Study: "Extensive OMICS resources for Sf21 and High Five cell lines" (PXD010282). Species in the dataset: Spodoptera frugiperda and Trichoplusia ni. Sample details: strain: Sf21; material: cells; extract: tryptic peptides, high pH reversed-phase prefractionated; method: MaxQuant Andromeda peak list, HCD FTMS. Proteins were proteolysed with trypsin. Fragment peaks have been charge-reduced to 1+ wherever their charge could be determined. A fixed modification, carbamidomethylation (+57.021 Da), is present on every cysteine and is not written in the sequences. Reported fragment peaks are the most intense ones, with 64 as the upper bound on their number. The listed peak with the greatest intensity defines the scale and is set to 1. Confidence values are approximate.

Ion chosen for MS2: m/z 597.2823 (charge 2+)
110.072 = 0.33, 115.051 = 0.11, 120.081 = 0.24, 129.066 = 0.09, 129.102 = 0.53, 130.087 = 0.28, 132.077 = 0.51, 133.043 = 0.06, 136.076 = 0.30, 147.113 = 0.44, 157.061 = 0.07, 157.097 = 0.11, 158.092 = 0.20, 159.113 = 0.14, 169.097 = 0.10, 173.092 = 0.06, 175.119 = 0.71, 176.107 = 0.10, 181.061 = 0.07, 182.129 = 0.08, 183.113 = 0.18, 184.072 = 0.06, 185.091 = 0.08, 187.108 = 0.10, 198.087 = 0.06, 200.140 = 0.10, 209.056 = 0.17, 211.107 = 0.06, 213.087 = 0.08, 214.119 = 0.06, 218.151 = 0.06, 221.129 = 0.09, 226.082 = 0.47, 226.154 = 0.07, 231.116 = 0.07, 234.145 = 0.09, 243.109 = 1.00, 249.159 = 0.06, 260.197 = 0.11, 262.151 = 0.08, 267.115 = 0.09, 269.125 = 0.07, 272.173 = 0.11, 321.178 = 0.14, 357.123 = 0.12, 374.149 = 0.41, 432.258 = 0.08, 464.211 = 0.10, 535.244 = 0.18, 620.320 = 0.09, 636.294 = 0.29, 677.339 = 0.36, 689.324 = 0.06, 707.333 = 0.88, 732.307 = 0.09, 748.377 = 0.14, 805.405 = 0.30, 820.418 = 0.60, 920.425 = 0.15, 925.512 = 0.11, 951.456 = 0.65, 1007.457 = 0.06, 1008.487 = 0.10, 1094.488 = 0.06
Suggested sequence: NQMIATASSDR, confident
Modifications: none
Precursor mass error: -0.5 ppm
Intensity explained: 45%
Observed mass: 1192.550 Da
Peak identities:
243.11 → b2
707.33 → y7
175.12 → y1
951.46 → y9
820.42 → y8
226.08 → b2-NH3
374.15 → b3
636.29 → y6
158.09 → y1-NH3
535.24 → y5
357.12 → b3-NH3
464.21 → y4
173.09 → internal AT
689.32 → y7-H2O